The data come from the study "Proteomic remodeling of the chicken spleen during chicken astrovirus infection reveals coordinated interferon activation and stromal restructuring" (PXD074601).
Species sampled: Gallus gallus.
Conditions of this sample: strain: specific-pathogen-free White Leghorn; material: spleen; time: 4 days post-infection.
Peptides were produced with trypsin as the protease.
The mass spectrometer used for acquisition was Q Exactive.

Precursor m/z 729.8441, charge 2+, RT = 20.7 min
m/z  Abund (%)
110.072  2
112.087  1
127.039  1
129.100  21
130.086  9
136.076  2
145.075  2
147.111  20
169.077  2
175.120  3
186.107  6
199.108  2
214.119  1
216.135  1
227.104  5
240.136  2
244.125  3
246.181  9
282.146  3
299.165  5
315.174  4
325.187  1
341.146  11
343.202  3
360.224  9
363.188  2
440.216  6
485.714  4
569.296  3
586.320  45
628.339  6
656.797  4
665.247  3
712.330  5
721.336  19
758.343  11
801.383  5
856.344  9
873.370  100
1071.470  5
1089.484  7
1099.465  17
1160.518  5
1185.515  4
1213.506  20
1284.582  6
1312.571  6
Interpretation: RENQTEDPENVK
How sure: almost certain, 99%
PTMs: none
Molecular formula: C58H95N19O25
Monoisotopic mass: 1457.6746 Da
Precursor error: -0.7 ppm
Share of listed intensity explained: 78%
Taxon: Gallus gallus
Neutral mass: 1457.674 Da
Residues whose order the peaks leave open: R1-E6
Ions assigned: [(873.370, "b7"), (586.320, "y5"), (147.111, "y1"), (1213.506, "b10"), (721.336, "p-NH3++"), (1099.465, "b9"), (341.146, "PEN internal"), (758.343, "b6"), (856.344, "b7-NH3"), (360.224, "y3"), (130.086, "y1-NH3"), (246.181, "y2"), (1284.582, "y11-H2O"), (1312.571, "b11"), (440.216, "PENV internal"), (227.104, "PE internal"), (1071.470, "a9"), (485.714, "b8++"), (656.797, "b11++"), (1185.515, "a10"), (569.296, "y5-NH3"), (343.202, "y3-NH3"), (199.108, "PE-CO internal"), (112.087, "immonium R-NH3"), (214.119, "NV internal")]